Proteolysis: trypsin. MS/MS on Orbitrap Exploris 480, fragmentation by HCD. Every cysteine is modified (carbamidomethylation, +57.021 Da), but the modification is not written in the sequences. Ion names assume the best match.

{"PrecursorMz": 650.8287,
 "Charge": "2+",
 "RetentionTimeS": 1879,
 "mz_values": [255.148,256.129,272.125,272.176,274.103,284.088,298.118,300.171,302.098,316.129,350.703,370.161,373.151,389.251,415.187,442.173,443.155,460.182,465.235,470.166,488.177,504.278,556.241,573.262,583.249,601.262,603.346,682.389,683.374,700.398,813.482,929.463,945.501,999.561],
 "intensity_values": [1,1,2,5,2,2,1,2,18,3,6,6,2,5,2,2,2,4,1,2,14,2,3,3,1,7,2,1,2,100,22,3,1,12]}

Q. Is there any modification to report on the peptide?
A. No, none.

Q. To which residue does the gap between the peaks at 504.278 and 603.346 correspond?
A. The separation is 99.068, consistent with valine (V) at residue mass 99.068.

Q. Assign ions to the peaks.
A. 272.176 internal-WL-28, 274.103 a3, 284.088 b3-18, 298.118 internal-EW-18, 300.171 internal-WL, 302.098 b3, 316.129 internal-EW, 350.703 y6(2+), 373.151 internal-GEW, 389.251 y3, 460.182 a4, 470.166 b4-18, 488.177 b4, 504.278 y4, 583.249 b5-18, 601.262 b5, 603.346 y5, 682.389 y6-18, 683.374 y6-17, 700.398 y6, 813.482 y7, 999.561 y8

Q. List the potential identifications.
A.
1) DGEWLPVDTLR (confidence 99%)

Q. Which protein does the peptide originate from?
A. 2-oxoglutarate-dependent ethylene/succinate-forming enzyme (MXAN_1466, Q1DCA0), residues 222 to 232.

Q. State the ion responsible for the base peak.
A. m/z 700.398 is due to y6, that is, the last 6 residues (PVDTLR), charge 1+.

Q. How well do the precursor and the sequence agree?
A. The m/z calculates to 650.8302, so the error is -2.4 ppm.

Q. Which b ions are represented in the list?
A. b3, b4 and b5.